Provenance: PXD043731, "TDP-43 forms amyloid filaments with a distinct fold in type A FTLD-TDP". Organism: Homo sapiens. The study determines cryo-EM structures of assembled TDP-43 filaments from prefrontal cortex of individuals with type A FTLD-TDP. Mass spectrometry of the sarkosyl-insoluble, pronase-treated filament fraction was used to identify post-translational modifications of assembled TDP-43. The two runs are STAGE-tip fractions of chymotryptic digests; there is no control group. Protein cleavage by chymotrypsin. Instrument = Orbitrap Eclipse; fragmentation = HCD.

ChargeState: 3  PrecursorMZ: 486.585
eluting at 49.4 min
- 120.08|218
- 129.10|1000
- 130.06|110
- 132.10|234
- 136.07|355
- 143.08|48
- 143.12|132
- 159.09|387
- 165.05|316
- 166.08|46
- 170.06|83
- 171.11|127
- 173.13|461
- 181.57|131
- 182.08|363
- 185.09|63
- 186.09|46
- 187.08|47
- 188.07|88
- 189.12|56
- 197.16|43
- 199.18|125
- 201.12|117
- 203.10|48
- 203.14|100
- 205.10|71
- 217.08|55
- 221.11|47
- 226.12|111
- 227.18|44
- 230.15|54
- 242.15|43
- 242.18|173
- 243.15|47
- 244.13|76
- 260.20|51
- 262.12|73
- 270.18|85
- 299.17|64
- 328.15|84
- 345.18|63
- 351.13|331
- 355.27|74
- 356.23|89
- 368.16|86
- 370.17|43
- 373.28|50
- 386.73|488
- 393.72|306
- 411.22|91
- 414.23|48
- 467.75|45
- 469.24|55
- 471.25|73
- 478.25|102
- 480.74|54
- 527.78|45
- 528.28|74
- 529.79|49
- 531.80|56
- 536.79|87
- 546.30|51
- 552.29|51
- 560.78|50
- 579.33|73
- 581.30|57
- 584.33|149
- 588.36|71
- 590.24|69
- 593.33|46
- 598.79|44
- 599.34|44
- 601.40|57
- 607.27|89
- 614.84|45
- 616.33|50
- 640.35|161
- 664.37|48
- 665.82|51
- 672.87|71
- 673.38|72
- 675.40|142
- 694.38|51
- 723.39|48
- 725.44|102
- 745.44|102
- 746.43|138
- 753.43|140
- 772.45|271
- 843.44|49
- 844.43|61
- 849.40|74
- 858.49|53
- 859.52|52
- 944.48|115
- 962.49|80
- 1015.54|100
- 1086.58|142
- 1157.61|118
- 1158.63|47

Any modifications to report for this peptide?
None to report.

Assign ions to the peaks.
182.08 is y1, 368.16 is y2, 230.15 is b2, 345.18 is b3, 607.27 is b5, 328.15 is b3-NH3, 590.24 is b5-NH3, 480.74 is b8-NH3^2+, 536.79 is b9-H2O^2+, 120.08 is F immonium, 136.07 is Y immonium, 159.09 is W immonium

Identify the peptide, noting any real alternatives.
KTDFDKNKIWY
Chance of being right: 99%

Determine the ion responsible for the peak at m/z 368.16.
That's y2 at m/z 368.16, in other words the last 2 residues (WY), charge 1+.

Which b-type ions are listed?
b2, b3 and b5.

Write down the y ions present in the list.
y1 and y2.